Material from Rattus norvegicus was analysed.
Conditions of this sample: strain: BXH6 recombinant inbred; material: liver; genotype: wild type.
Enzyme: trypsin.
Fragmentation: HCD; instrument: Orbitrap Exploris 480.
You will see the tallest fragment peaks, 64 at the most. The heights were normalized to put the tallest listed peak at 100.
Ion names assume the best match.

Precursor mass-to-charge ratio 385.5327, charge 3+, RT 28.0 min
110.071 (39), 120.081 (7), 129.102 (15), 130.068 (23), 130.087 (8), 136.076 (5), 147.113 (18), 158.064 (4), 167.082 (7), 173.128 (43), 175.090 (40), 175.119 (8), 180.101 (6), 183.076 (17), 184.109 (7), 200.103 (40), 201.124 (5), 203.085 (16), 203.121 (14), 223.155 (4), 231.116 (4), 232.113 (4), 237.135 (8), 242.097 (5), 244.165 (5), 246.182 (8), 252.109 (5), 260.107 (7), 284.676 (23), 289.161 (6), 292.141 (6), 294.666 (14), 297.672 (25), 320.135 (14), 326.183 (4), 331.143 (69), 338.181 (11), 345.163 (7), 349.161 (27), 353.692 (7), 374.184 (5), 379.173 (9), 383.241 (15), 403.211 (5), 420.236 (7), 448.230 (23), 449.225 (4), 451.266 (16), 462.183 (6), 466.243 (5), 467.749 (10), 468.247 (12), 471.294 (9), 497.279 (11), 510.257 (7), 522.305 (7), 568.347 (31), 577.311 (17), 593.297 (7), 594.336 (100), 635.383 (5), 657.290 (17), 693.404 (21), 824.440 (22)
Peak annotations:
| m/z | ion |
|---|---|
| 147.11 | y(1) +K |
| 246.18 | y(2) +V |
| 383.24 | y(3) +H |
| 497.28 | y(4) +N |
| 594.34 | y(5) +P |
| 297.67 | y(5)(2+) |
| 693.40 | y(6) +V |
| 824.44 | y(7) +M |
| 203.09 | b(2) +MA |
| 331.14 | b(3) +Q |
| 462.18 | b(4) +M |
| 129.10 | y(1)-H2O |
| 130.09 | y(1)-NH3 |
| 577.31 | y(5)-NH3 |
| 289.16 | y(5)-NH3(2+) |
| 468.25 | y(8)-NH3(2+) |
| 175.09 | a(2) |
| 200.10 | int(AQ) |
| 203.12 | int(MV-CO) |
| 231.12 | int(MV) |
| 232.11 | int(QM-CO) |
| 237.14 | int(HV) |
| 252.11 | int(NH) |
| 260.11 | int(QM) |
| 349.16 | int(PNH) |
| 448.23 | int(VPNH) |
| 110.07 | imm H |
Leading candidate: MAQMVPNHVK
Match confidence: secure, 99%
Not ruled out: n/a
Share of listed intensity explained: 61% | Bond coverage: 8 of 9 | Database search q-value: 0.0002 | From protein: Epoxide hydrolase 1 (Ephx1, P07687) | Residues: 235-244 | Residues the ladder does not order: M1-A2